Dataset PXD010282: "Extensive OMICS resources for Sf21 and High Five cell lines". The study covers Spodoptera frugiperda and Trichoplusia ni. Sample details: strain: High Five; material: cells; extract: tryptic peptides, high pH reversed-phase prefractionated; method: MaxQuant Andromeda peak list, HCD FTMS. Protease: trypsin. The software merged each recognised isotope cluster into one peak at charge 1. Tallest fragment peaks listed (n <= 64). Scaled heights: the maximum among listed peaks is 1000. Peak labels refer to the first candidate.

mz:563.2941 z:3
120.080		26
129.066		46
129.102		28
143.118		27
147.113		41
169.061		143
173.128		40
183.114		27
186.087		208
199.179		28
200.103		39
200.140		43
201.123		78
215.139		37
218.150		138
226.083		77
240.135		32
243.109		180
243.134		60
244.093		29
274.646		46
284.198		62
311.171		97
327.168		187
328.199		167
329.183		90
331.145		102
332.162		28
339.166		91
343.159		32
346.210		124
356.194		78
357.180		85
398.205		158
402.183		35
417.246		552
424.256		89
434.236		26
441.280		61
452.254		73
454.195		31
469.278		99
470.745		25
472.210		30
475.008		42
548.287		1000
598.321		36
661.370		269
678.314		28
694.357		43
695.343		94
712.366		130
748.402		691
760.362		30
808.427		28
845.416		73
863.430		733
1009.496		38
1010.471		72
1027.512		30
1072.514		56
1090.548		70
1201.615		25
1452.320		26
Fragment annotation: 129.102 (y1-18) | 147.113 (y1) | 169.061 (b2-17) | 186.087 (b2) | 200.103 (internal AQ) | 200.140 (y2-18) | 201.123 (y2-17) | 215.139 (internal IE-28) | 218.150 (y2) | 226.083 (b3-17) | 243.109 (b3) | 243.134 (internal IE) | 244.093 (internal EN) | 274.646 (y5^2) | 284.198 (internal GLI) | 328.199 (y3-18) | 329.183 (y3-17) | 331.145 (internal MAQ) | 332.162 (internal SLM) | 339.166 (b4-17) | 343.159 (internal NLD) | 346.210 (y3) | 356.194 (b4) | 357.180 (internal IEN) | 402.183 (internal MAQA) | 417.246 (y4) | 441.280 (a5) | 452.254 (b5-17) | 469.278 (b5) | 548.287 (y5) | 598.321 (b6) | 661.370 (y6) | 694.357 (b7-18) | 695.343 (b7-17) | 712.366 (b7) | 748.402 (y7) | 808.427 (b8-17) | 845.416 (y8-18) | 863.430 (y8) | 1009.496 (b10-18) | 1010.471 (b10-17) | 1027.512 (b10) | 1090.548 (y10)
Call: GQGLIENLDSLMAQAK
Certainty: 99%
Could also be: n/a
Elemental formula: C71H122N20O25S
Calculated mass: 1686.8611 Da
Precursor mass error: -0.4 ppm
Share of listed intensity explained: 85%
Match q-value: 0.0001
Neutral mass: 1686.860 Da
Order not shown by the fragments: G1-Q2